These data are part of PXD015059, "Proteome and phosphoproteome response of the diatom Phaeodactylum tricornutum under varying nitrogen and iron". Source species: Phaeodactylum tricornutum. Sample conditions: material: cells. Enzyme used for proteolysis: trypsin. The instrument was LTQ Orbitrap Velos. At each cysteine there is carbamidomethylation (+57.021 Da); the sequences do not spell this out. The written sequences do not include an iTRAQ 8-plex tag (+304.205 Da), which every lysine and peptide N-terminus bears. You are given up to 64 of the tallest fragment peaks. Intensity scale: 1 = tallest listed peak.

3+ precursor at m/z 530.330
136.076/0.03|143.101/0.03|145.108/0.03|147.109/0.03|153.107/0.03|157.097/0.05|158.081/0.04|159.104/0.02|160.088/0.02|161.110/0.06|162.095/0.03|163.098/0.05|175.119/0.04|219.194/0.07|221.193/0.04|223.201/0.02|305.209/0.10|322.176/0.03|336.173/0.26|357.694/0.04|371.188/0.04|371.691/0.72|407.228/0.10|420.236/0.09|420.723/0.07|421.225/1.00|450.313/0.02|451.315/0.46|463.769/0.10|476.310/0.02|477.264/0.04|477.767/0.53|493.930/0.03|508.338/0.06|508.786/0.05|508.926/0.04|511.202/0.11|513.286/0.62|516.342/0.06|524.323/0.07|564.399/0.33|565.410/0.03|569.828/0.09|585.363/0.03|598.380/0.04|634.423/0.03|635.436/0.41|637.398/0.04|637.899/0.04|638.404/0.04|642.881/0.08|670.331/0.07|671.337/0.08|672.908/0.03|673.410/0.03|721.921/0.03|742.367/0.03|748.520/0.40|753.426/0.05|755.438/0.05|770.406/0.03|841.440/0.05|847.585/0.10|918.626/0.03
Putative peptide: N[Deamidated]GGHAVIAIK, 0.99
Modifications: deamidation on N1 | Molecular formula: C57[13C]14H121N19[15N]2O19 | Share of listed intensity explained: 74% | Backbone bonds with an ion: 8 of 9 | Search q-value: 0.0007 | From protein: rRNA 2'-O-methyltransferase fibrillarin (PHATRDRAFT_48920, B7G8V5) | Location: 251-260 | Taxon: Phaeodactylum tricornutum | Precursor neutral mass: 1587.968 Da
Ion assignments: b6²⁺ at 421.225 | b5²⁺ at 371.691 | b8²⁺ at 513.286 | b7²⁺ at 477.767 | y1 at 451.315 | y3 at 635.436 | y4 at 748.520 | y2 at 564.399 | b4²⁺ at 336.173 | y5 at 847.585 | cleaved tag at 305.209 | b1 at 420.236 | b9²⁺ at 569.828 | b4 at 671.337 | precursor-H2O³⁺ at 524.323 | b6 at 841.440 | b2 at 477.264 | y6 at 918.626 | b5 at 742.367 | y9²⁺ at 585.363